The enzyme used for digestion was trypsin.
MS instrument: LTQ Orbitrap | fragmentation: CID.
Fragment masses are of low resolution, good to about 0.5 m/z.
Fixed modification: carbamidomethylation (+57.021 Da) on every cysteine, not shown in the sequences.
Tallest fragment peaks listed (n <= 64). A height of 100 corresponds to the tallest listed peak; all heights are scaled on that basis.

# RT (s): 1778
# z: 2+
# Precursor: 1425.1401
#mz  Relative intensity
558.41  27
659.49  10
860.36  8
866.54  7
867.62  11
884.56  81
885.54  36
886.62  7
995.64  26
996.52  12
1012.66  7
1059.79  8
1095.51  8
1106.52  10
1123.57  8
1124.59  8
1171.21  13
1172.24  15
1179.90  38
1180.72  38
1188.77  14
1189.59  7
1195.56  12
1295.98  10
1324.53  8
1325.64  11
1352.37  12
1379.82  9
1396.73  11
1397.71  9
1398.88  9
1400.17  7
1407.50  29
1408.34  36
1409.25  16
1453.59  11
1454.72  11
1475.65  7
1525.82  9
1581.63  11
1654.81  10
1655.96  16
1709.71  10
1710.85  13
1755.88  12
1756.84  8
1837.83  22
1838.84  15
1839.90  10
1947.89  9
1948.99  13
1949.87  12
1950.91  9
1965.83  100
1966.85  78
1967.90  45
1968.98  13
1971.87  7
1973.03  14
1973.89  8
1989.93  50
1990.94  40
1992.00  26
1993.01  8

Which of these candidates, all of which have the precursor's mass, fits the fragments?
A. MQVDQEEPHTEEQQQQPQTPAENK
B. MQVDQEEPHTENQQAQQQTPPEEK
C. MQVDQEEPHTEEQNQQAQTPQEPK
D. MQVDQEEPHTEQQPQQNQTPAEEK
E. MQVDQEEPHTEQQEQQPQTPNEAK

Choice A (MQVDQEEPHTEEQQQQPQTPAENK). A count of matched b and y ions gives 24 for A, 13 for B, 16 for C, 15 for D and 22 for E.

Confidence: 99%
Fragment ions: 558.41 y5, 659.49 y6, 884.56 y8, 1012.66 y9, 1396.73 y12, 1525.82 y13, 1654.81 y14, 1755.88 y15, 1989.93 y17, 1124.59 y19++, 1188.77 y20++, 1295.98 y22++, 860.36 b7, 1195.56 b10, 1324.53 b11, 1453.59 b12, 1581.63 b13, 1709.71 b14, 1837.83 b15, 1965.83 b16, 1352.37 b23++, 866.54 y8-H2O, 867.62 y8-NH3, 1123.57 y10-NH3, 1971.87 y17-H2O, 1973.03 y17-NH3, 1947.89 b16-H2O, 1948.99 b16-NH3, 995.64 y17++ or y9-NH3, 885.54 y8 iso1, 1397.71 y12 iso1, 1454.72 b12 iso1, 1756.84 y15 iso1, 1838.84 b15 iso1, 1949.87 b16-NH3 iso1, 1966.85 b16 iso1, 1973.89 y17-NH3 iso1, 1990.94 y17 iso1